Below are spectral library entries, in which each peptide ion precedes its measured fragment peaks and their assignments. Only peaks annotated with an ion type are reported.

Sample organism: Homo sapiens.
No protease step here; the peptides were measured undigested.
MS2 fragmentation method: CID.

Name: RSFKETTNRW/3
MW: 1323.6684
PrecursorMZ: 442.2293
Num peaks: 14
159.0909 9 imm. W
260.1566 9 b4^2+
315.6720 54 b5-H2O^2+
324.6772 40 b5^2+
361.1979 11 y2
363.2143 6 a3
391.2080 29 b3
436.2267 100 p-H2O^3+
475.2407 25 y3
519.3044 36 b4
560.7957 15 b9^2+
576.2872 32 y4
677.3357 48 y5
806.3810 11 y6
Reliability: confident, 99%

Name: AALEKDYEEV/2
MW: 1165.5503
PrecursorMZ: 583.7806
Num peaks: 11
229.1143 13 y2-H2O
385.2089 10 b4
512.7429 31 y8^2+
516.7375 6 b9-NH3^2+
525.2433 100 b9^2+
574.7783 31 p-H2O^2+
782.3557 12 y6
911.3913 10 y7
920.4419 25 b8
1024.4850 10 y8
1049.4845 23 b9
Reliability: confident, 98%